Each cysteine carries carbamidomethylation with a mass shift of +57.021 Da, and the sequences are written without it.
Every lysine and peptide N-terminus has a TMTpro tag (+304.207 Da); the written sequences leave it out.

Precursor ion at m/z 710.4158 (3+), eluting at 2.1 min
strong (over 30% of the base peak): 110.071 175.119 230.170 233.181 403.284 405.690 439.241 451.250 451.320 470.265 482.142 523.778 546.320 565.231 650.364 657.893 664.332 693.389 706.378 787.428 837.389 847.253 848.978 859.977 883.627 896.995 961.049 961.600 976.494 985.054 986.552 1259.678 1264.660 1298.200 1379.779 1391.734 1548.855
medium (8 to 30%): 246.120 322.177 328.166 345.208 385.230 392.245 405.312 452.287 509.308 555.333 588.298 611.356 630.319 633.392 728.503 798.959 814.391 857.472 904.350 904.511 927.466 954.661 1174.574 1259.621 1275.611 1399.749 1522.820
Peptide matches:
- VEGAGEEQAAKK, 90%
Monoisotopic mass: 2128.2310 Da; Explained intensity: 9%; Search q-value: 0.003; Observed mass: 2128.226 Da; Residues the ladder does not order: V1-E2, G3-E7, Q8-A9
Matched peaks:
451.320  y1
633.392  y6-NH3++
798.959  y10++
883.627  y2
954.661  y3
976.494  b7

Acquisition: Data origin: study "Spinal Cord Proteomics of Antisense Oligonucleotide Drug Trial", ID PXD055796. Sample species: Homo sapiens. Sample details: run type: fraction series; material: spinal cord tissue; extract: high-pH reversed-phase peptide fraction; fraction: 86. For digestion, trypsin was used. Precursors were fragmented using HCD; instrument: Orbitrap Astral.